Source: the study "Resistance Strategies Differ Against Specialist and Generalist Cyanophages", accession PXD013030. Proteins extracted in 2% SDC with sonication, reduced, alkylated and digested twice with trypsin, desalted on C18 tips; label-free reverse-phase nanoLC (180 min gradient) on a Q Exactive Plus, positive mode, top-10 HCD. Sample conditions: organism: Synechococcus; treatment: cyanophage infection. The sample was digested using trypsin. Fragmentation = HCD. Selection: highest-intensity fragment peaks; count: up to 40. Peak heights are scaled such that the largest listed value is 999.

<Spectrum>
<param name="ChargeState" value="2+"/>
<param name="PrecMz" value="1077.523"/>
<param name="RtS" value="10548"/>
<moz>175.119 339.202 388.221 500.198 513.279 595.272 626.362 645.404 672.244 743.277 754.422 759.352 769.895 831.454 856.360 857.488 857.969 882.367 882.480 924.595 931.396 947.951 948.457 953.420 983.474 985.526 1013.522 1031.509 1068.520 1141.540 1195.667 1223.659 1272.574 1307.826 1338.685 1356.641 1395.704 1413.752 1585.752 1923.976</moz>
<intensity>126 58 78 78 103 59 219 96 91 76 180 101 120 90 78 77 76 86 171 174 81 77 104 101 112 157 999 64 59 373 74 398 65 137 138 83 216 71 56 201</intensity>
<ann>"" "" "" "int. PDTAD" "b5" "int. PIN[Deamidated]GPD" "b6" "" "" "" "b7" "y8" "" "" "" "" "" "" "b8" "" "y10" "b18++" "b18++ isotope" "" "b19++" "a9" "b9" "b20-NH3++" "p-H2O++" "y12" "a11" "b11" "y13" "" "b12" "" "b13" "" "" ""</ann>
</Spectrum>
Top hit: RGDALLQQMPIN[Deamidated]GPDTADALG (prob. 0.90)
Molecular formula: C90H148N26O33S; Explained intensity: 67%; Bonds covered: 10 of 20